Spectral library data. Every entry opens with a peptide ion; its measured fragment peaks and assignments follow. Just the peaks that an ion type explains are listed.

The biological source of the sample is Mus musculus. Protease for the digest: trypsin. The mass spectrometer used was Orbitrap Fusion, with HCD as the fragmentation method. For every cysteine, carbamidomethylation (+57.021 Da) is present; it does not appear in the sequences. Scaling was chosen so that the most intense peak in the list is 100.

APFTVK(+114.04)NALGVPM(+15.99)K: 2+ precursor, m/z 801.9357
1292.693 : 14% b12-NH3+
1212.666 : 20% b11+
943.504 : 11% b8+
845.458 : 16% y8+
547.296 : 12% y5+
490.268 : 11% y4+
399.198 : 11% b4-H2O+
391.201 : 100% y3+
327.204 : 59% y3-CH4SO+
316.165 : 9% b3+
294.147 : 10% y2+
169.097 : 17% b2+
147.113 : 13% y1+
141.101 : 16% a2+
129.102 : 14% y1-H2O+
120.080 : 10% immonium F
Probability: 99%